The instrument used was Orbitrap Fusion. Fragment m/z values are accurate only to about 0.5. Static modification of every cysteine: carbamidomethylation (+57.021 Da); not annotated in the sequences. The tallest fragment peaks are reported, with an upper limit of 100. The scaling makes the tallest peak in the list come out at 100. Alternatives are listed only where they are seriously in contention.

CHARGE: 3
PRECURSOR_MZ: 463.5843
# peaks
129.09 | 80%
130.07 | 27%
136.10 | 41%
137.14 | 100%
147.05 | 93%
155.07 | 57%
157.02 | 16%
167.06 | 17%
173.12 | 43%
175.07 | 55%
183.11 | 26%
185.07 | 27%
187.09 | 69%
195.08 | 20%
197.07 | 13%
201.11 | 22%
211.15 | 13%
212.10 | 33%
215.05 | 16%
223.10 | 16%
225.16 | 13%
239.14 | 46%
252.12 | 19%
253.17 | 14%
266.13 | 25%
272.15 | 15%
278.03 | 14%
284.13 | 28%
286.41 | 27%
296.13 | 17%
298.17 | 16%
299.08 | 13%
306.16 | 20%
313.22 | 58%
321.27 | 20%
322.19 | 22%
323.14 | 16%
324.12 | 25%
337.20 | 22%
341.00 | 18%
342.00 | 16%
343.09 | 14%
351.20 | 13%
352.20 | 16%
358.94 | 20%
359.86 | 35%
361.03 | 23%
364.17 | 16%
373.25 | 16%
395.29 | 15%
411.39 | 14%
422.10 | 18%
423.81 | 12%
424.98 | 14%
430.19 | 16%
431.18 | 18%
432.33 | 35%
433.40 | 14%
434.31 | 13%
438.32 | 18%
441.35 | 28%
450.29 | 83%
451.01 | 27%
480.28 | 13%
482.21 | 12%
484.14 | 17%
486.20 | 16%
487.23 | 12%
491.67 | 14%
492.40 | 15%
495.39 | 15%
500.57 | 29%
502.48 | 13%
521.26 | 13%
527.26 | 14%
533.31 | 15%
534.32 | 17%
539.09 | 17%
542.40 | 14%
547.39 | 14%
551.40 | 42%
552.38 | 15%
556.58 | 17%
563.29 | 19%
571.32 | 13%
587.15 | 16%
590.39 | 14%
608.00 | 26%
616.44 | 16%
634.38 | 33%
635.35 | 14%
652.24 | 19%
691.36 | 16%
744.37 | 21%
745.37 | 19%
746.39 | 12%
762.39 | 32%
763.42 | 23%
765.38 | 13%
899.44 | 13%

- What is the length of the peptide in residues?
  Residue count: 13.

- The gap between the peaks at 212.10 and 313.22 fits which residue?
  The two peaks differ by 101.12; this matches threonine (T), residue mass 101.05.

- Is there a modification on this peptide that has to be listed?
  Yes. Reportable: a heavy SILAC label on K13.

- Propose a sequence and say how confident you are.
  SSLTTHQAIHTGK[+8.0142], probability 0.99

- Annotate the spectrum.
  155.07,y1
212.10,y2
313.22,y3
450.29,y4
563.29,y5
634.38,y6
762.39,y7
899.44,y8
551.40,y10^2
608.00,y11^2
175.07,b2
359.86,b10^3
137.14,y1-18
296.13,y3-17
147.05,a2
157.02,b2-18 or y3^2
195.08,y2-17 or b4^2
635.35,y6 isotope